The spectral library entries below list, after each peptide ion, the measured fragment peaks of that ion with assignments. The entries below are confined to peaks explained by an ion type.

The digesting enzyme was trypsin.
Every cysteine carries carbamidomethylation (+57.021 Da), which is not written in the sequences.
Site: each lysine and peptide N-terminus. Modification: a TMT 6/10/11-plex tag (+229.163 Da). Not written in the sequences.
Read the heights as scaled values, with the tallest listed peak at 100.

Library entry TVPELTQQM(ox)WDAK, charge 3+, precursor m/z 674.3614
430.284 35 b2
447.310 31 y2
562.336 100 y3
653.031 20 p-CH4SO³⁺
656.386 71 b4
668.362 18 p-H2O³⁺
748.426 24 y4
769.454 58 b5
831.453 35 y5-CH4SO
895.446 21 y5
998.579 19 b7
1023.504 30 y6
Assignment confidence: secure

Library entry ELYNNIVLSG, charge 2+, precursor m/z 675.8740
136.075 42 immonium Y
163.070 26 y2
173.128 6 internal-LS-CO
185.164 8 internal-IV-CO
200.137 4 internal-NI-CO
201.122 4 internal-LS
213.159 2 internal-IV
228.135 3 internal-NI
229.091 5 internal-NN
230.169 6 tag ion
258.144 5 y3-H2O
472.292 22 b2
607.369 4 a3
635.358 21 b3
749.402 30 b4
835.449 7 a5
863.444 100 b5
976.526 32 b6
1075.599 15 b7
Assignment confidence: secure